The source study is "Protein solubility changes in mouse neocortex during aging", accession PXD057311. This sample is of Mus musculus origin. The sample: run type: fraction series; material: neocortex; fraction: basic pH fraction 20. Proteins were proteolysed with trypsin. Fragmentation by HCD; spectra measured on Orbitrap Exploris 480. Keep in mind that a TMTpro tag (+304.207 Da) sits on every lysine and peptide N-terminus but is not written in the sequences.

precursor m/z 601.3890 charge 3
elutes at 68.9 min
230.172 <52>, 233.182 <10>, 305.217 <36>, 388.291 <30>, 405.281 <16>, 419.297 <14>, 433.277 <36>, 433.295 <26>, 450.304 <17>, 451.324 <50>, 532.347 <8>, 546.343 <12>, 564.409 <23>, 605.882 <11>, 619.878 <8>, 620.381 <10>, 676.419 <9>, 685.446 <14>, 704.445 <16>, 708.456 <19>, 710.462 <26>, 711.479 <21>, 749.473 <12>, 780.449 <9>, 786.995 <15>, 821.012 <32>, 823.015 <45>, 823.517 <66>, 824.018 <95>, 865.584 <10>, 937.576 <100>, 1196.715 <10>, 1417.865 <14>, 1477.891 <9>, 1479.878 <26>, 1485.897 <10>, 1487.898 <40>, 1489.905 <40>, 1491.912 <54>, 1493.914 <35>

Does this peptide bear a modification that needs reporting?
Modifications to report: none.

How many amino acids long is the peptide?
7 residues long.

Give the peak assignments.
451.32 -> y1 +K, 564.41 -> y2 +L, 711.48 -> y3 +F, 937.58 -> y5 +PE, 685.45 -> y6 2+ +K, 433.28 -> b1 +Q, 865.58 -> b2 +K, 433.30 -> b2 2+, 546.34 -> b4 2+ +PE, 619.88 -> b5 2+ +F, 676.42 -> b6 2+ +L, 405.28 -> a1, 305.22 -> tag ion, 620.38 -> b5 2+ iso1

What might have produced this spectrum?
QKPEFLK (0.98)

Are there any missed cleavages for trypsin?
It has none.

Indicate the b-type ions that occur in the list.
b1, b2, b4, b5 and b6.

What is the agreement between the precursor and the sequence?
The calculated m/z comes out at 601.3834, for an error of +9.3 ppm.